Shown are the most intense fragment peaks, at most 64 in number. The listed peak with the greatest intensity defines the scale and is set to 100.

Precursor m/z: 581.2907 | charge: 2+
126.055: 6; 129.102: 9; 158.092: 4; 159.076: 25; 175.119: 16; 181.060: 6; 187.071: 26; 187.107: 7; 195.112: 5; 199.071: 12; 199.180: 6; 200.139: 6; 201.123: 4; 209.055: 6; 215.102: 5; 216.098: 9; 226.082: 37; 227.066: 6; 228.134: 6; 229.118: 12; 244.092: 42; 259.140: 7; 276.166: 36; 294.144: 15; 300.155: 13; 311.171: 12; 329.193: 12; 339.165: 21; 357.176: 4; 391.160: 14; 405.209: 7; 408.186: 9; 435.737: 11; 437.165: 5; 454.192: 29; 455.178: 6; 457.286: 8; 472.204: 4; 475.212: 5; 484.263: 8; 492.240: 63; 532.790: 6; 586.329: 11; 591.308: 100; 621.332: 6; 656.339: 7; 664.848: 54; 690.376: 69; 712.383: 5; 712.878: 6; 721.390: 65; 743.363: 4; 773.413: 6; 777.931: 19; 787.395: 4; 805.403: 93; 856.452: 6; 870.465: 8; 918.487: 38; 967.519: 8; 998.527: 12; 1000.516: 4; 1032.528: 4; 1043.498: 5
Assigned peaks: 175.119 y1; 276.166 y2; 405.209 y3; 492.240 y4; 591.308 y5; 690.376 y6; 805.403 y7; 918.487 y8; 1032.528 y9; 244.092 b2; 357.176 b3; 472.204 b4; 158.092 y1-NH3; 259.140 y2-NH3; 475.212 y4-NH3; 787.395 y7-H2O; 226.082 b2-H2O; 227.066 b2-NH3; 339.165 b3-H2O; 454.192 b4-H2O; 455.178 b4-NH3; 216.098 a2; 187.107 int VS; 200.139 int NL-CO; 201.123 int LD-CO; 215.102 int DV; 228.134 int NL; 229.118 int LD
Proposed sequence: ENLDVVSETR (0.99)
PTMs: none
Molecular formula: C47H80N14O20
Error: -0.4 ppm
Intensity explained: 59%
Bonds covered: 9 of 9
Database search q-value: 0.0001
Precursor neutral mass: 1160.567 Da
Probably co-isolated: DALLSSRPSLDEKPGR (3+), giving 187.071 b2; 300.155 b3; 329.193 y3; 457.286 y4; 586.329 y5; 998.527 y9

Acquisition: The sample derives from Marchantia polymorpha. Proteolytic enzyme: trypsin. Recorded with HCD fragmentation (instrument: Orbitrap Exploris 480).